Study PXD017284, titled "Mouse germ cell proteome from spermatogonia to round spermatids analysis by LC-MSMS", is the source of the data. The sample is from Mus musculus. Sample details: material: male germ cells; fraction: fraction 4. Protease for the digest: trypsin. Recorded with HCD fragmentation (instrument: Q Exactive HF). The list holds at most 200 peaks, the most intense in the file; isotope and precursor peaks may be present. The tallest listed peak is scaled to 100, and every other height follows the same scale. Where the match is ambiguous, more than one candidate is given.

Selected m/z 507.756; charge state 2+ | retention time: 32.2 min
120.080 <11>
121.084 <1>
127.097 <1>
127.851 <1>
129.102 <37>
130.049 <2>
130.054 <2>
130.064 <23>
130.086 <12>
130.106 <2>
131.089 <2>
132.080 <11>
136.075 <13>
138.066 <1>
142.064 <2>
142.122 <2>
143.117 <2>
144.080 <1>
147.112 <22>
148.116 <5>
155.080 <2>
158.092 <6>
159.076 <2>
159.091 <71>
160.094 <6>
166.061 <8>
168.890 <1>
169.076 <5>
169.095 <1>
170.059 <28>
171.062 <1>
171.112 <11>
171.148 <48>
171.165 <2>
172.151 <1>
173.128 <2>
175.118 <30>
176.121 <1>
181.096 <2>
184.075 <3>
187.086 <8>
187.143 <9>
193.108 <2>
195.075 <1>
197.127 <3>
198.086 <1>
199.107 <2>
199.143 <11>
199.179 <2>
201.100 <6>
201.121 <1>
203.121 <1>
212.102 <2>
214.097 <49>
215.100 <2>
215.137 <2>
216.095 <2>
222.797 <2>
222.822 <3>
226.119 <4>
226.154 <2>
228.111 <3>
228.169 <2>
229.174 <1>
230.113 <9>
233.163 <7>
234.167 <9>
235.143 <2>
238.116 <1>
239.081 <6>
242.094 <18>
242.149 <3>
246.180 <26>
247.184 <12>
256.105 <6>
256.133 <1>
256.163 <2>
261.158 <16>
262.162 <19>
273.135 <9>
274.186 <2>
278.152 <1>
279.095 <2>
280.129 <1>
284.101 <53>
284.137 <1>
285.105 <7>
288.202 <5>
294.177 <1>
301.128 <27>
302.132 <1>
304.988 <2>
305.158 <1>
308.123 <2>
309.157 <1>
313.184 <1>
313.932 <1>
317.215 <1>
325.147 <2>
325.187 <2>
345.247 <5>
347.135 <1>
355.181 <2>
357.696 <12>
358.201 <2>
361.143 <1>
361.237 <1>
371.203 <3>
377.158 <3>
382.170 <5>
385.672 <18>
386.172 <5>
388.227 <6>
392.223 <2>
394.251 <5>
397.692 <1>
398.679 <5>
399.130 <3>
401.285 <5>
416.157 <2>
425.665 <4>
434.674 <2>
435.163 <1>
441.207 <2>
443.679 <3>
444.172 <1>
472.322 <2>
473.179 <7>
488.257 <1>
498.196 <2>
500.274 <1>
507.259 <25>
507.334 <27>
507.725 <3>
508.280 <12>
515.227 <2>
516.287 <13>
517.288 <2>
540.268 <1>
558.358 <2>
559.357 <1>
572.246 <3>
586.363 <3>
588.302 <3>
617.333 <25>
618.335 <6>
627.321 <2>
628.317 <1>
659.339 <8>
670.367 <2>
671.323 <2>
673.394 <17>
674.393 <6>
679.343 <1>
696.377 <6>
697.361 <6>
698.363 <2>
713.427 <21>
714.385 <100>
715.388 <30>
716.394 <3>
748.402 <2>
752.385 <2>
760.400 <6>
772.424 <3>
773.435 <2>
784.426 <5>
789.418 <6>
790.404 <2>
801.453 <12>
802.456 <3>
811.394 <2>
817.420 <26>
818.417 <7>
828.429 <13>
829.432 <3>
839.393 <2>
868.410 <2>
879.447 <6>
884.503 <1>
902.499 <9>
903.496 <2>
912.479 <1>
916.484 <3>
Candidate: WNPTQNVR
Chance of being right: 0.99
Mods: none; Formula: C44H67N15O13; Calculated mass: 1013.5043 Da; Cleavages seen: 7 of 7
Peaks accounted for:
| m/z | ion |
|---|---|
| 158.092 | y1-NH3 |
| 159.091 | imm. W |
| 160.094 | imm. W iso1 |
| 175.118 | y1 |
| 176.121 | y1 iso1 |
| 273.135 | a2 |
| 274.186 | y2 |
| 284.101 | b2-NH3 |
| 285.105 | b2-NH3 iso1 |
| 301.128 | b2 |
| 302.132 | b2 iso1 |
| 357.696 | y6++ |
| 358.201 | y6++ iso1 |
| 371.203 | y3-NH3 |
| 388.227 | y3 |
| 441.207 | internal NPTQ |
| 516.287 | y4 |
| 517.288 | y4 iso1 |
| 617.333 | y5 |
| 618.335 | y5 iso1 |
| 696.377 | y6-H2O |
| 697.361 | y6-NH3 |
| 698.363 | y6-NH3 iso1 |
| 714.385 | y6 |
| 715.388 | y6 iso1 |
| 716.394 | y6 iso2 |
| 811.394 | y7-NH3 |
| 828.429 | y7 |
| 829.432 | y7 iso1 |